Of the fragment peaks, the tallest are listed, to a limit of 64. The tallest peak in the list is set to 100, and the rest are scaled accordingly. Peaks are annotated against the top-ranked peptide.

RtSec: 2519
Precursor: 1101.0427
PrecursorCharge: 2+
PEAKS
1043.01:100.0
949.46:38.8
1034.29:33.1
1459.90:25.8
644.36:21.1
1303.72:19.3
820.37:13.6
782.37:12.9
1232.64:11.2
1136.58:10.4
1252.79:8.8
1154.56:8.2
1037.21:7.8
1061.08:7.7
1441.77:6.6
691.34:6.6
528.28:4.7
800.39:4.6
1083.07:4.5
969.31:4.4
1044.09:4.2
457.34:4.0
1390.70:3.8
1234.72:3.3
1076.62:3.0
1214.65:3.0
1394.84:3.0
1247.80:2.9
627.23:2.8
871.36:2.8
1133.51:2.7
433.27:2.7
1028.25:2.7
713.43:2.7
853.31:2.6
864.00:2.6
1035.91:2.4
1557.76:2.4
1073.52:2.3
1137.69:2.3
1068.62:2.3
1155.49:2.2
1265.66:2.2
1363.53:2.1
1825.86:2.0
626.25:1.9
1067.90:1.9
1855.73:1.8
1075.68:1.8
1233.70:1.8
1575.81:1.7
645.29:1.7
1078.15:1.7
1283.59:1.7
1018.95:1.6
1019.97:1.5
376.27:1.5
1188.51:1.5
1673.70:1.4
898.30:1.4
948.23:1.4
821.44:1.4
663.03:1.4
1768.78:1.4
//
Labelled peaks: {"376.27": "y1 +K(tmt)", "433.27": "y2 +G", "644.36": "y4 +PN", "969.31": "y7 +ASS(ph)", "1068.62": "y8 +V", "1252.79": "y10 +PS", "457.34": "b2 +(tmt)-VQ", "528.28": "b3 +A", "691.34": "b4 +Y", "820.37": "b5 +E", "949.46": "b6 +E", "1133.51": "b8 +PS", "1232.64": "b9 +V", "1303.72": "b10 +A", "1390.70": "b11 +S", "1557.76": "b12 +S(ph)", "1768.78": "b14 +PN", "1825.86": "b15 +G", "713.43": "y5-H3PO4", "800.39": "y6-H3PO4", "871.36": "y7-H3PO4", "1154.56": "y10-H3PO4", "1234.72": "y10-H2O", "1283.59": "y11-H3PO4", "1363.53": "y11-H2O", "1575.81": "y13-H3PO4", "864.00": "y14-H2O++", "1214.65": "b9-H2O", "1459.90": "b12-H3PO4", "645.29": "y4 M+1", "821.44": "b5 M+1", "1233.70": "b9 M+1"}
Sequences that fit:
- (tmt)-VQAYEEPSVASS(ph)PNGK(tmt) (0.98)
Mods: a TMT 6/10/11-plex tag on the N-terminus, phosphorylation on S12 and a TMT 6/10/11-plex tag on K16 | Molecular formula: C87[13C]8H152N21[15N]2O34P | Error: -5.0 ppm | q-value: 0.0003 | Protein match: Ribonucleases P/MRP protein subunit POP1 (POP1, Q99575) | Taxon: Homo sapiens | Neutral mass: 2200.071 Da | Residues whose order the peaks leave open: V1-Q2, P7-S8, P13-N14

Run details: The sample was sourced from Homo sapiens. The sample: strain: HEK293T; material: cells; extract: phosphopeptide enrichment (Fe-NTA); fraction: 4. Proteolytic enzyme: trypsin. Acquired on Orbitrap Fusion Lumos with CID. Fragment tolerance: 0.5 m/z.